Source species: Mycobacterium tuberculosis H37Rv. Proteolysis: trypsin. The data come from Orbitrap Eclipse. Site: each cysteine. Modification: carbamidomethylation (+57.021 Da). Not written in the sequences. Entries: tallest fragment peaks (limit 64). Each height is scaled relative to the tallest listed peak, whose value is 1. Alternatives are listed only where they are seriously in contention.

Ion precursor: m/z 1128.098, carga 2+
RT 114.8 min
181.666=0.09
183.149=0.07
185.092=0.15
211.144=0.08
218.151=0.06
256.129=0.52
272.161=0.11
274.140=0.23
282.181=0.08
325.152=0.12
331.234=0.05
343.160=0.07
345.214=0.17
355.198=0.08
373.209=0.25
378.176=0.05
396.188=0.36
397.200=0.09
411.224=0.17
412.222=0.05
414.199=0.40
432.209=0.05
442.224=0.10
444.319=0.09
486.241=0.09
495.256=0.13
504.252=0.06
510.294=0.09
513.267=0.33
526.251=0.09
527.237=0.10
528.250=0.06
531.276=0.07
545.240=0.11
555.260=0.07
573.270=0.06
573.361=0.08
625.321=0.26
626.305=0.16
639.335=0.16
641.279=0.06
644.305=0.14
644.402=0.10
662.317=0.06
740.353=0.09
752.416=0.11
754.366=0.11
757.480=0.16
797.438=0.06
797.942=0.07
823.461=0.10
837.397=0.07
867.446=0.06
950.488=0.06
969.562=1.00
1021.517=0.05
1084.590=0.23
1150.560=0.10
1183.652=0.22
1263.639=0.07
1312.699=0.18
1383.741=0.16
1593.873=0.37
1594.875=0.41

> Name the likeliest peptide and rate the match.
1. TTAVMSAPLAEVDPDIAELLAK	very high

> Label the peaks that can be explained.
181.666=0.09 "n/a"
183.149=0.07 "internal PL-CO"
185.092=0.15 "b2-H2O"
211.144=0.08 "internal PL"
218.151=0.06 "y2"
256.129=0.52 "b3-H2O"
272.161=0.11 "internal TAV"
274.140=0.23 "b3"
282.181=0.08 "internal APL"
325.152=0.12 "n/a"
331.234=0.05 "y3"
343.160=0.07 "n/a"
345.214=0.17 "a4"
355.198=0.08 "b4-H2O"
373.209=0.25 "b4"
378.176=0.05 "n/a"
396.188=0.36 "n/a"
397.200=0.09 "n/a"
411.224=0.17 "internal PLAE"
412.222=0.05 "n/a"
414.199=0.40 "n/a"
432.209=0.05 "n/a"
442.224=0.10 "n/a"
444.319=0.09 "y4"
486.241=0.09 "b5-H2O"
495.256=0.13 "n/a"
504.252=0.06 "b5"
510.294=0.09 "internal PLAEV"
513.267=0.33 "n/a"
526.251=0.09 "internal PDIAE"
527.237=0.10 "n/a"
528.250=0.06 "n/a"
531.276=0.07 "n/a"
545.240=0.11 "n/a"
555.260=0.07 "n/a"
573.270=0.06 "b6-H2O"
573.361=0.08 "y5"
625.321=0.26 "internal PLAEVD"
626.305=0.16 "n/a"
639.335=0.16 "internal PDIAEL"
641.279=0.06 "n/a"
644.305=0.14 "b7-H2O"
644.402=0.10 "y6"
662.317=0.06 "b7"
740.353=0.09 "n/a"
752.416=0.11 "n/a"
754.366=0.11 "n/a"
757.480=0.16 "y7"
797.438=0.06 "y15++"
797.942=0.07 "y15++ M+1"
823.461=0.10 "n/a"
837.397=0.07 "n/a"
867.446=0.06 "n/a"
950.488=0.06 "n/a"
969.562=1.00 "y9"
1021.517=0.05 "n/a"
1084.590=0.23 "y10"
1150.560=0.10 "n/a"
1183.652=0.22 "y11"
1263.639=0.07 "n/a"
1312.699=0.18 "y12"
1383.741=0.16 "y13"
1593.873=0.37 "y15"
1594.875=0.41 "y15 M+1"

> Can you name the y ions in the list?
y2, y3, y4, y5, y6, y7, y9, y10, y11, y12, y13 and y15.

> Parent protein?
Serine hydroxymethyltransferase 1 (glyA1, P9WGI9), residues 9 to 30.

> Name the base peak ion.
At m/z 969.562: y9, corresponding to the last 9 residues (PDIAELLAK), charge 1+.